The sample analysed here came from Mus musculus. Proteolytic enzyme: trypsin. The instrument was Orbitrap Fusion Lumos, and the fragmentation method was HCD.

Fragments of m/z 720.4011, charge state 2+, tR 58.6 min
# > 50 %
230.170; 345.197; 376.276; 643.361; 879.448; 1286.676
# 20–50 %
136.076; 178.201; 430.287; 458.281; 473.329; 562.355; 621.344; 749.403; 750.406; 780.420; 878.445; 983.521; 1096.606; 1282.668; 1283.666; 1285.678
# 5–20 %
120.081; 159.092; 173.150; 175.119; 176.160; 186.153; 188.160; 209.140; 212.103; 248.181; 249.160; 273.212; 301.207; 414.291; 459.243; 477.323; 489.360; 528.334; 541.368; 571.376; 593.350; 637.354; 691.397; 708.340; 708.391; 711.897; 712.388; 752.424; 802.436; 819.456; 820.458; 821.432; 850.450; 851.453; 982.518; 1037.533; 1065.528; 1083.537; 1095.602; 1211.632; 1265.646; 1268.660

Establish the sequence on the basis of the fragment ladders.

The uncharged mass of the precursor at m/z 720.4011 (2+) is 1438.788 Da.

y ions: C-terminus first, starting mass water plus a proton (19.018):
y1 376.276: +357.258 = K(+229.16)
y2 562.355: +186.079 = W
y3 691.397: +129.042 = E
y4 819.456: +128.059 = Q
y5 982.518: +163.062 = Y
y6 1095.602: +113.084 = L/I
Beyond the last y ion, up to the whole peptide (MH+): 344.19 = D with the terminal +229.16

Beginning at a proton (1.007), read the b ions from the N-terminus:
b1 345.197: +344.190 = D with the terminal +229.16
b2 458.281: +113.084 = L/I
b3 621.344: +163.063 = Y
b4 749.403: +128.059 = Q
b5 878.445: +129.042 = E
From the final b ion to the whole peptide (MH+ minus water): 543.34 = a gap consistent with K(+229.16) + W

The peptide matched here is (tmt)-DLYQEWK(tmt); its mass is calculated as 1438.786 Da. Caveat: nothing in these steps tells L from I.

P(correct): 99%
What each peak is: 136.076: Y immonium | 159.092: W immonium | 230.170: cleaved tag | 345.197: b(1) | 376.276: y(1) | 430.287: a(2) | 458.281: b(2) | 562.355: y(2) | 593.350: a(3) | 621.344: b(3) | 691.397: y(3) | 749.403: b(4) | 802.436: y(4)-NH3 | 819.456: y(4) | 850.450: a(5) | 878.445: b(5) | 982.518: y(5) | 1095.602: y(6)